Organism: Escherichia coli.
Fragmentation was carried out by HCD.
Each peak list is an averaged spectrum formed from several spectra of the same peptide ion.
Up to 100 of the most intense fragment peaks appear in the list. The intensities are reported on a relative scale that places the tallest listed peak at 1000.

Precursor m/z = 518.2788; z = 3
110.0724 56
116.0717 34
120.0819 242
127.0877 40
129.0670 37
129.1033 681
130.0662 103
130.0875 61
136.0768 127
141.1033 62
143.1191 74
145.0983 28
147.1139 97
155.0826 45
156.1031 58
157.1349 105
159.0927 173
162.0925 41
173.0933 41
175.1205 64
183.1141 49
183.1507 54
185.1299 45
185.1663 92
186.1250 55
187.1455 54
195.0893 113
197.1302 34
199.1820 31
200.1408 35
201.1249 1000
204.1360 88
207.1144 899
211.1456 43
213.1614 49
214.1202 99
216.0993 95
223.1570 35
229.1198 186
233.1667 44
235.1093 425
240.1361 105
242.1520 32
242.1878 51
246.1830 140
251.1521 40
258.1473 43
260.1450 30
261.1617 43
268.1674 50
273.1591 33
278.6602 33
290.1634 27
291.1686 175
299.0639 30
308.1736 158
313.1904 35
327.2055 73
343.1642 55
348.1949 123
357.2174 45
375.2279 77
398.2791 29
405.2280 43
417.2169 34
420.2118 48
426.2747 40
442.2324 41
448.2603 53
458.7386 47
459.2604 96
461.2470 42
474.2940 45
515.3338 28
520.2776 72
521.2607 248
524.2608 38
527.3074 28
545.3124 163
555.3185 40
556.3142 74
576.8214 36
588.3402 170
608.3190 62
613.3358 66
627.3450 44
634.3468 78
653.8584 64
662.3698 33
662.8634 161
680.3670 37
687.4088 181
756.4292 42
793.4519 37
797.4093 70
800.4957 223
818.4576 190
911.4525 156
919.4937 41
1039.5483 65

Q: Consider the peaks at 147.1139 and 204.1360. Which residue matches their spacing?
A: They sit 57.0221 apart, and that matches glycine (G) (residue mass 57.0215).

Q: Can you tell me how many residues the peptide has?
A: The peptide is 14 residues long.

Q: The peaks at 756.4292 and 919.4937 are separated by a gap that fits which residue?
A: Between the peaks lies a gap of 163.0645, matching tyrosine (Y), for which the residue mass is 163.0633.

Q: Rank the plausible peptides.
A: DIATLKNYITESGK
Posterior probability: 99%
Close rivals: n/a

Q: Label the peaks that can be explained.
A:
mz,ion
129.10,y1-H2O
130.09,y1-NH3
136.08,immonium Y
147.11,y1
186.13,y2-H2O
201.12,a2
204.14,y2
229.12,b2
273.16,y3-H2O
291.17,y3
420.21,y4
520.28,y9++
521.26,y5
576.82,y10++
627.35,y11++
634.35,y6
653.86,y12-H2O++
662.86,y12++
756.43,b7
797.41,y7
911.45,y8
919.49,b8
1039.55,y9

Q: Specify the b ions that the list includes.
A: b2, b7 and b8.

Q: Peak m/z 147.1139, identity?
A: The signal at m/z 147.1139 corresponds to y1, namely the last residue (K), charge 1+.

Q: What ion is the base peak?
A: The ion at m/z 201.1249 is a2, corresponding to the first 2 residues (DI), charge 1+, minus CO.